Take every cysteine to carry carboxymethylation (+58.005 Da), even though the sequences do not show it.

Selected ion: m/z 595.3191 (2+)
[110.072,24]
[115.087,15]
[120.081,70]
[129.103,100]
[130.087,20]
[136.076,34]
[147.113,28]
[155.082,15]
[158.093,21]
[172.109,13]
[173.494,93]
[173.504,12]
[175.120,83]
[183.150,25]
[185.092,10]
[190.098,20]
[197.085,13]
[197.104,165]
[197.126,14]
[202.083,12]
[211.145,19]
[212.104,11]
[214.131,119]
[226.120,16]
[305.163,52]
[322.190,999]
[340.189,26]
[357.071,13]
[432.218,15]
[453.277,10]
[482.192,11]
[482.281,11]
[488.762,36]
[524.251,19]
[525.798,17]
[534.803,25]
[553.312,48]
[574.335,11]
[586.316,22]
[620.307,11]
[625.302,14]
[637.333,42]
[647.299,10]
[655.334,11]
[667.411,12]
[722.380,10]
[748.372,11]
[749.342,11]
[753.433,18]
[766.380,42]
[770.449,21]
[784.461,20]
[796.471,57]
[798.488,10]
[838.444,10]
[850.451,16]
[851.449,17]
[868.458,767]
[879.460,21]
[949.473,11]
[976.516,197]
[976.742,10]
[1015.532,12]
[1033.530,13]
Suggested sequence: GRPLELSDFR
Estimated confidence: 99%
Mods: none
Elemental formula: C52H84N16O16
Calculated monoisotopic mass: 1188.6251 Da
Explained intensity: 79%
Bond coverage: 8 of 9
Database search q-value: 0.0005
Taxon: Homo sapiens
Measured neutral mass: 1188.624 Da
Order not fixed by the main ion series: G1-R2
Fragment ions: 120.081: Imm-F; 158.093: y1-NH3; 175.120: y1; 183.150: PL-CO internal; 197.104: b2-NH3; 211.145: PL internal; 214.131: b2; 305.163: y2-NH3; 322.190: y2; 340.189: PLE internal; 453.277: PLEL internal; 488.762: y8++; 524.251: y4; 553.312: b5; 586.316: parent-H2O++; 620.307: y5-NH3; 637.333: y5; 655.334: PLELSD internal; 748.372: y6-H2O; 749.342: y6-NH3; 753.433: b7; 766.380: y6; 850.451: b8-H2O; 851.449: b8-H2O iso1; 868.458: b8; 879.460: y7; 976.516: y8; 1015.532: b9

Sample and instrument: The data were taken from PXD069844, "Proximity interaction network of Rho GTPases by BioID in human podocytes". The sample originates from Homo sapiens. BioID proximity labelling in immortalized human podocytes with BirA-tagged RhoA, Rac1 and Cdc42 baits. Baits cover wild-type, nucleotide-free and constitutively active forms to map interactors of each nucleotide state. Recorded for this sample: material: immortalized podocytes, streptavidin pulldown; treatment: BioID bait Rac1; genotype: wild type. The proteins had been digested by trypsin. Acquired on Orbitrap Fusion.